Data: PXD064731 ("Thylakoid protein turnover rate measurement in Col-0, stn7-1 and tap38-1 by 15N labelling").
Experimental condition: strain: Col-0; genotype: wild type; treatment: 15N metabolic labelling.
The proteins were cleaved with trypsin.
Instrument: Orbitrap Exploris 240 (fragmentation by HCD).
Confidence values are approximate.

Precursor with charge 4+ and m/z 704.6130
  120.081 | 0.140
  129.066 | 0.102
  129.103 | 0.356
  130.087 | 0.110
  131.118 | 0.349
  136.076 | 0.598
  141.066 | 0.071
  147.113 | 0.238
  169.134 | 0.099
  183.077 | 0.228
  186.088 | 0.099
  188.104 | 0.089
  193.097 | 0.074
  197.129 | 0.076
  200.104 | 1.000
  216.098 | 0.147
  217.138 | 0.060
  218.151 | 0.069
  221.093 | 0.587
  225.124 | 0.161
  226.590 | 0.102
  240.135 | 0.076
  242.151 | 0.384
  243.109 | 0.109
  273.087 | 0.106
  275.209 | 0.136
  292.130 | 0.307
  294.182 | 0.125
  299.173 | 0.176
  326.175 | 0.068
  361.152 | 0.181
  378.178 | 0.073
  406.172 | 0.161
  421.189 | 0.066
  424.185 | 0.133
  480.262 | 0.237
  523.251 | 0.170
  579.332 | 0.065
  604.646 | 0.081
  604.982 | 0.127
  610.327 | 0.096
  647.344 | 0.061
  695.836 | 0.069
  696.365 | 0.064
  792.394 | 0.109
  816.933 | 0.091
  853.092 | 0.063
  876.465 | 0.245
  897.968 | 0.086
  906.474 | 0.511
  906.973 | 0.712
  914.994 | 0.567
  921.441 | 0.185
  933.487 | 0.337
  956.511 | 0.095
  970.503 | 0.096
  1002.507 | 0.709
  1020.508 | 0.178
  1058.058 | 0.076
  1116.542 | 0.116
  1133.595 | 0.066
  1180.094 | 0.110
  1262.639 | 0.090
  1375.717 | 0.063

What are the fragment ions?
147.113 is y1 +K | 275.209 is y2 +K | 792.394 is y6 | 921.441 is y7 +E | 1020.508 is y8 +V | 1133.595 is y9 +I | 1262.639 is y10 +E | 1375.717 is y11 +L | 816.933 is y13 2+ +EK | 914.994 is y15 2+ +PV | 610.327 is y15 3+ | 1058.058 is y18 2+ +GTQ | 1180.094 is y20 2+ +DE | 242.151 is b2 +LQ | 129.103 is y1-H2O | 130.087 is y1-NH3 | 906.474 is y15-NH3 2+ | 970.503 is y16-NH3 2+ | 225.124 is b2-NH3 | 326.175 is int. PVE | 906.973 is y15-NH3 2+ M+1

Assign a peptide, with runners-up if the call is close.
LQNTDEGTQPVEKLEIVEC[+57.0215]DLEKK [99%]

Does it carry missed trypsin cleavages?
2 missed: after K13 and K23.

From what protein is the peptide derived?
Protein TIC 62, chloroplastic (TIC62, Q8H0U5), residues 130 to 153; number of other genes with the same peptide: 4.

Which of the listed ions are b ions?
b2.

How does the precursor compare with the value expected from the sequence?
Theoretical m/z = 704.6062, thus error = +9.6 ppm.